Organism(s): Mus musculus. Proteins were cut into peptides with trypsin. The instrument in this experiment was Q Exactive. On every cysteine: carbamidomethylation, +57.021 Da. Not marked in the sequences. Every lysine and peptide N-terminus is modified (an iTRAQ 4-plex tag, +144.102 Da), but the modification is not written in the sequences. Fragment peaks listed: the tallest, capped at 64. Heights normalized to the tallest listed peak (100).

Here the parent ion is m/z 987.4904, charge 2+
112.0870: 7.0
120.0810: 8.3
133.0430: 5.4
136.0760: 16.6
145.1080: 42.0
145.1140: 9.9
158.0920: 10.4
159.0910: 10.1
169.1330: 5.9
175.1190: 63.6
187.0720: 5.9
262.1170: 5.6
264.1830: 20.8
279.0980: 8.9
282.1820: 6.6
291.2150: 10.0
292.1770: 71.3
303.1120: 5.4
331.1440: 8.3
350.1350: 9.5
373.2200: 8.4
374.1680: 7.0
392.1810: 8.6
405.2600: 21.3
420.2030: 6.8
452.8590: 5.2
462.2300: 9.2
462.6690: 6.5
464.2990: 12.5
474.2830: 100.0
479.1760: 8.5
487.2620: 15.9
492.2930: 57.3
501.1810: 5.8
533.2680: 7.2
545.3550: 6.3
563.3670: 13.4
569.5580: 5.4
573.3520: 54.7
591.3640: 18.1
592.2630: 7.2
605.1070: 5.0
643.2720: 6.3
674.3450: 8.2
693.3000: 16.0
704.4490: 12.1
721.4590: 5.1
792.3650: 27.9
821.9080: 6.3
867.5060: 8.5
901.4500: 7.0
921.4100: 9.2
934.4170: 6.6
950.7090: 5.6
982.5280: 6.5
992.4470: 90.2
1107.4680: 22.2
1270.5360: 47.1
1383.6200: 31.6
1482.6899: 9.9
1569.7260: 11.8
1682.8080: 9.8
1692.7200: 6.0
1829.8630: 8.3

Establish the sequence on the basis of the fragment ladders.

The precursor, m/z 987.4904 with charge state 2+, has neutral mass 1972.966 Da.

y ladder, starting at 19.018 for water plus a proton, read from the C-terminus:
y1 175.1190: +156.1012 = R
y ion 462.2300: +287.1110 = a gap that may be T + W (this step gives no order)
y ion 533.2680: +71.0380 = A
y ion 693.3000: +160.0320 = C(+57.02)
y ion 792.3650: +99.0650 = V
y ion 921.4100: +129.0450 = E
y ion 992.4470: +71.0370 = A
y ion 1107.4680: +115.0210 = D
y ion 1270.5360: +163.0680 = Y
y ion 1383.6200: +113.0840 = L/I
y ion 1482.6899: +99.0699 = V
y ion 1569.7260: +87.0361 = S
y ion 1682.8080: +113.0820 = L/I
Delta mass, final y ion to intact peptide (MH+): 291.17 = F with the terminal +144.10

b series, reading in from the N-terminus, initial value a proton (1.007):
b1 292.1770: +291.1697 = F with the terminal +144.10
b2 405.2600: +113.0830 = L/I
b3 492.2930: +87.0330 = S
b4 591.3640: +99.0710 = V
b5 704.4490: +113.0850 = L/I
b6 867.5060: +163.0570 = Y
b7 982.5280: +115.0220 = D

Together the steps give FLSVLYDAEVCA[287.1110 Da]R, with each open stretch written as its mass. Leu and Ile weigh the same, so both are written L.

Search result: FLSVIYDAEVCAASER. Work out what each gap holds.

ASE weighs 287.112, for the gap of 287.1110.
Total: 1972.969 Da calculated, 1972.966 Da from the precursor.

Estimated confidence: very strong, 99%
Ions assigned: 112.0870 R-NH3 immonium, 120.0810 F immonium, 133.0430 C(cam) immonium, 136.0760 Y immonium, 145.1080 intact tag, 158.0920 y1-NH3, 175.1190 y1, 187.0720 internal-DA, 264.1830 a1, 279.0980 internal-YD, 292.1770 b1, 303.1120 internal-CAA, 331.1440 internal-VCA, 350.1350 internal-YDA, 374.1680 y3-NH3, 392.1810 internal-IYD, 405.2600 b2, 462.2300 y4, 464.2990 a3, 474.2830 b3-H2O, 479.1760 internal-YDAE, 492.2930 b3, 533.2680 y5, 563.3670 a4, 573.3520 b4-H2O, 591.3640 b4, 693.3000 y6, 704.4490 b5, 792.3650 y7, 867.5060 b6, 921.4100 y8, 982.5280 b7, 992.4470 y9, 1107.4680 y10, 1270.5360 y11, 1383.6200 y12, 1482.6899 y13, 1569.7260 y14, 1682.8080 y15